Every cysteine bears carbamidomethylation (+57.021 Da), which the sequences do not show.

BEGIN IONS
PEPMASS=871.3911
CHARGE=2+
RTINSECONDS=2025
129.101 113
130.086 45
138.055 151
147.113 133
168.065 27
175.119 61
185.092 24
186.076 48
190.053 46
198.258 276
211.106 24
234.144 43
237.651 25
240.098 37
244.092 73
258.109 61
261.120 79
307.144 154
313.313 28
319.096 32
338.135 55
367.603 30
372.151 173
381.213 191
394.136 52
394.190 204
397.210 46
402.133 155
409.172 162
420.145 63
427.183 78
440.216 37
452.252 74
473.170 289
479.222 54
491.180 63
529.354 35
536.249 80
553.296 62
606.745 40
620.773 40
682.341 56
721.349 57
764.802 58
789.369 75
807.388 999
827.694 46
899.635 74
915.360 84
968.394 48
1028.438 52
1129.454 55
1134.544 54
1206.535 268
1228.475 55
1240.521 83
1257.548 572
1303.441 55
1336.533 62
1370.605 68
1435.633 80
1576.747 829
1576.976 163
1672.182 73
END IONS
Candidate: GGEQITQLQNDTQCK, carrying a sodium ion in place of a proton (+21.982 Da) at an undetermined site (90%)
Fragment matches:
y1-H2O 129.101
y1-NH3 130.086
y1 147.113
b3 244.092
y2 307.144
b4 372.151
y4 536.249
y7 915.360
y8 1028.438
b11 1206.535
y10-NH3 1240.521
y10 1257.548
b13 1435.633

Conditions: Source organism: Schistosoma mansoni. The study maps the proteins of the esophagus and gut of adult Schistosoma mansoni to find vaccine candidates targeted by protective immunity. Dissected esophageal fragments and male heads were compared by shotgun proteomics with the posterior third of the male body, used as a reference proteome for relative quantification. The peptides result from digestion with trypsin.